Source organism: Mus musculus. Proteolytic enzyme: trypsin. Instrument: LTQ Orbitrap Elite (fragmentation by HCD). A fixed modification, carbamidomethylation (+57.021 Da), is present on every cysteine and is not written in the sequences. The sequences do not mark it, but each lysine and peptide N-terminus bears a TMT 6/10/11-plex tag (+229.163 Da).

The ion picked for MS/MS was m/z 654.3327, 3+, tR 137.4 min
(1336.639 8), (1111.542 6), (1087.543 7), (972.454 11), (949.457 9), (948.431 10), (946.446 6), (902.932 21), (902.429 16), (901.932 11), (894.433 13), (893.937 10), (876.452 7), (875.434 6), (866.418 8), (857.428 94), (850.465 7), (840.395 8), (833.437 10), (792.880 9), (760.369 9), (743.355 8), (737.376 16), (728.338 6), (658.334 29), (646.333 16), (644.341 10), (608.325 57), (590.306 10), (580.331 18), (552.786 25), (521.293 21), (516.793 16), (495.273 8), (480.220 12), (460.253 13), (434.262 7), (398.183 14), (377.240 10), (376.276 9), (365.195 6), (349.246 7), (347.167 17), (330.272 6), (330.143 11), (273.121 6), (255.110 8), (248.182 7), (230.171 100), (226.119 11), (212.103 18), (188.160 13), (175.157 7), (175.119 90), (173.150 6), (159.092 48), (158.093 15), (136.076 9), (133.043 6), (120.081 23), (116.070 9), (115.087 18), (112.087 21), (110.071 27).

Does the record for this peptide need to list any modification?
Negative.

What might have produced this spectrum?
* FGSSPQRDPNWIGDR (99%)

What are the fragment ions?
[(112.09, "immonium R-NH3"), (120.08, "immonium F"), (158.09, "y1-NH3"), (159.09, "immonium W"), (175.12, "y1"), (212.10, "PN internal"), (226.12, "PQ internal"), (230.17, "whole tag"), (273.12, "y2-NH3"), (330.14, "y3-NH3"), (347.17, "y3"), (349.25, "a1"), (377.24, "b1"), (398.18, "PNW internal"), (434.26, "b2"), (460.25, "y4"), (495.27, "b7^2"), (521.29, "b3"), (552.79, "b8^2"), (580.33, "a4"), (608.33, "b4"), (646.33, "y5"), (658.33, "b10^2"), (743.36, "y6-NH3"), (760.37, "y6"), (792.88, "y14^2"), (833.44, "b6"), (840.40, "y7-NH3"), (857.43, "y7"), (893.94, "b14^2"), (894.43, "b14^2 13C"), (972.45, "y8"), (1087.54, "b8-NH3"), (1336.64, "y11-NH3")]

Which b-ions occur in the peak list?
b1, b2, b3, b4, b6, b7, b8, b10 and b14.

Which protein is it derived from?
Protein CASC3 (Casc3, Q8K3W3), residues 260 to 274.

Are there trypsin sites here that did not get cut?
Yes: after R7 (1 in all).